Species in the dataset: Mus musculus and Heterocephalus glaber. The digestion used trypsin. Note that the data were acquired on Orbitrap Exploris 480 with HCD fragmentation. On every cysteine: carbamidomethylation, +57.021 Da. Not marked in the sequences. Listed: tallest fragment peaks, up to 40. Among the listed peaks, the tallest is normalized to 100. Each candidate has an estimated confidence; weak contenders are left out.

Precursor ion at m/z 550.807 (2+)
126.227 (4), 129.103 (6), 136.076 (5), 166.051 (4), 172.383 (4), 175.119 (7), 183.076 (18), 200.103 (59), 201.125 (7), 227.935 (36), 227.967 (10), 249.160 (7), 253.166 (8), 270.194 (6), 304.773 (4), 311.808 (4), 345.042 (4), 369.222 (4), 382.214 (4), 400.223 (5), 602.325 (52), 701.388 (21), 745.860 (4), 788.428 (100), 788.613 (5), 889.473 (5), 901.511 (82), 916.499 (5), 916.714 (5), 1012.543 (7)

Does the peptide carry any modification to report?
No modifications to list.

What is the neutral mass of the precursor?
That works out to 1099.599 Da: (m/z − 1.00728) × 2.

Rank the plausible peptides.
AQISVGQLER (0.99)

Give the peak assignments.
y7	788.428
y8	901.511
b2	200.103
y5	602.325
y6	701.388
b2-NH3	183.076
y1	175.119
y9-NH3	1012.543
int IS	201.125
b4	400.223

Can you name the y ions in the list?
y1, y5, y6, y7 and y8.

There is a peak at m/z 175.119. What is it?
m/z 175.119 is y1: the last residue (R), charge 1+.

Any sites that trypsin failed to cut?
Zero.